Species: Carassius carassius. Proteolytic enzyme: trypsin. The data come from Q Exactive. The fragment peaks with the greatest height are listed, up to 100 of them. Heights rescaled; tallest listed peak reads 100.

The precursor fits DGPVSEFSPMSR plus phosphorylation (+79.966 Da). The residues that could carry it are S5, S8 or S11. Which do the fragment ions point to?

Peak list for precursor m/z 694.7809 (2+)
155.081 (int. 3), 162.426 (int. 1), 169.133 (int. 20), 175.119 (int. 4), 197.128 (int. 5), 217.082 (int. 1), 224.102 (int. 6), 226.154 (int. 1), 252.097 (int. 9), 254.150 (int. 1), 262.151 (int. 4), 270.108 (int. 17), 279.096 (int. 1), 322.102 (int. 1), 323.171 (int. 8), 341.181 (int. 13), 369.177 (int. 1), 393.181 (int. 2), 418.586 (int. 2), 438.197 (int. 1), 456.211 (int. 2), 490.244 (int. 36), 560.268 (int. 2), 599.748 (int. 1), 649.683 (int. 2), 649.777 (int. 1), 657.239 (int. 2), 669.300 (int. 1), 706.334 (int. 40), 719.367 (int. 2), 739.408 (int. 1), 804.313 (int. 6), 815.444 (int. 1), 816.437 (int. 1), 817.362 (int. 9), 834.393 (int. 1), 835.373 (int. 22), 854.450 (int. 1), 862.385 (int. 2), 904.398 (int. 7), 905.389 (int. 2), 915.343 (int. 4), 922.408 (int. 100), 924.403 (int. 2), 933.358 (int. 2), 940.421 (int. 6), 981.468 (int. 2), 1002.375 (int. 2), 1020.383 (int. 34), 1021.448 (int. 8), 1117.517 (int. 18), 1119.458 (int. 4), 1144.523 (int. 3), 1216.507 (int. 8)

The site that agrees with b5 at 456.211, y5 at 657.239 and y6 at 804.313 is S8 and not S5. y2 at 262.151 and y4 at 490.244: consistent with S8, not with S11. Site assignment: S8 (DGPVSEFS(+79.97)PMSR).

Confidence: 0.99
Ions assigned: y1 = 175.119, y2 = 262.151, y4 = 490.244, y5 = 657.239, y6 = 804.313, y7 = 933.358, y8 = 1020.383, y9 = 1119.458, y10 = 1216.507, b3 = 270.108, b4 = 369.177, b5 = 456.211, y6-H3PO4 = 706.334, y7-H3PO4 = 835.373, y7-H2O = 915.343, y8-H3PO4 = 922.408, y8-H2O = 1002.375, y10-H2O++ = 599.748, b3-H2O = 252.097, b5-H2O = 438.197, a4 = 341.181, internal-GP = 155.081, internal-PV-CO = 169.133, internal-PV = 197.128, internal-SE = 217.082, internal-GPV = 254.150, internal-PVSEF = 560.268